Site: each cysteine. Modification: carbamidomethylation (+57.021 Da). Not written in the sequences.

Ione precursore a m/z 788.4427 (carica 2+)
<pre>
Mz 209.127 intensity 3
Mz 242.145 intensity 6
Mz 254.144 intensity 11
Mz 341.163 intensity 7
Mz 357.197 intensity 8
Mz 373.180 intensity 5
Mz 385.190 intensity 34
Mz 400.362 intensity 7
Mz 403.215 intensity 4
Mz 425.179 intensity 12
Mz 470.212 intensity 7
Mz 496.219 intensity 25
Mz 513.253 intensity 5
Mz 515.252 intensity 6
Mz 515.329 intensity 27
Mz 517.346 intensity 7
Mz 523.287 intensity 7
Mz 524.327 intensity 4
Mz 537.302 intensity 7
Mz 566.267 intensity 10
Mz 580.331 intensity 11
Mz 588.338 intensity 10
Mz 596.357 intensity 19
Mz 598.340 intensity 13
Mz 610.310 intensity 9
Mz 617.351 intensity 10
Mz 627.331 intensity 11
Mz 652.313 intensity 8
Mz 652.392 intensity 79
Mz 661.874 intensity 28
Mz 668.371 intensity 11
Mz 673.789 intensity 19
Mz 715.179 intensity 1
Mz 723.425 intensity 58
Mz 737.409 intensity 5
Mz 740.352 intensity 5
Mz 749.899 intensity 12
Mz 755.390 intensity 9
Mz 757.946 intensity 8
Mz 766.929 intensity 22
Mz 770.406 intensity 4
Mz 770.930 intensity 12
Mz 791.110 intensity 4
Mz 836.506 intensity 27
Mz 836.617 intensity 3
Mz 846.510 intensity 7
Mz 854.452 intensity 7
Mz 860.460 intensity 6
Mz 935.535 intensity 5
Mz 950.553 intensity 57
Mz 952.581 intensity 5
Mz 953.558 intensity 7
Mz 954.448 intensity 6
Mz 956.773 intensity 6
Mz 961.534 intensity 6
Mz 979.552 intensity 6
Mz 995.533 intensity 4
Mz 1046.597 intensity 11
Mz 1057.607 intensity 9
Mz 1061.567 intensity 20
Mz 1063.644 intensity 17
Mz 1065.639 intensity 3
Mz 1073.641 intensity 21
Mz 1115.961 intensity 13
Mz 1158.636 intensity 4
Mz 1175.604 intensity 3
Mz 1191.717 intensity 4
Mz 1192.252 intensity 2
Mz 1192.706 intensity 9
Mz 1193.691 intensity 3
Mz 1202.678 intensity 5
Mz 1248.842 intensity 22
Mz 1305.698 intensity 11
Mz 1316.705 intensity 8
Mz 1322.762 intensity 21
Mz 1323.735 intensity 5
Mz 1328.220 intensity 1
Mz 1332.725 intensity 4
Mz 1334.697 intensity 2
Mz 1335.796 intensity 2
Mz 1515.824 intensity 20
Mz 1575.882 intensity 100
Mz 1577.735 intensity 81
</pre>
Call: [+26.0157]-NLMQLNLAHNILR
Confidence in the match: probable
PTMs: an acetaldehyde adduct on the N-terminus
Calculated mass: 1574.8715 Da
Intensity explained: 49%
Bond coverage: 9 of 12
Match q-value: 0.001
Observed mass: 1574.871 Da
Order not fixed by the main ion series: N1-L2, I11-R13
Peak annotations: 1575.882 is p | 652.392 is y5 | 723.425 is y6 | 950.553 is y8 | 385.190 is b3 | 661.874 is y11(2+) | 836.506 is y7 | 515.329 is y4 | 496.219 is b4-NH3 | 1322.762 is y11 | 1061.567 is b9 | 596.357 is y10(2+) | 1063.644 is y9 | 1046.597 is y9-NH3 | 1305.698 is y11-NH3 | 357.197 is a3 | 513.253 is b4 | 1191.717 is y10 | 1175.604 is b10

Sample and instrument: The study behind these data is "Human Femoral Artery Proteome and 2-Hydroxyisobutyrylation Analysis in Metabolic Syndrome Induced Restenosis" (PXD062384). Sampled organism(s): Homo sapiens. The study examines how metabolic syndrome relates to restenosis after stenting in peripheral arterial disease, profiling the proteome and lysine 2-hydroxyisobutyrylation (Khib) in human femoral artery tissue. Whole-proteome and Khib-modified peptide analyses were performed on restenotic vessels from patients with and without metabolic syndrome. Proteins were digested with trypsin. Which instrument? timsTOF Pro. Processing: isotope clusters collapsed and converted to charge 1; other peaks left as measured.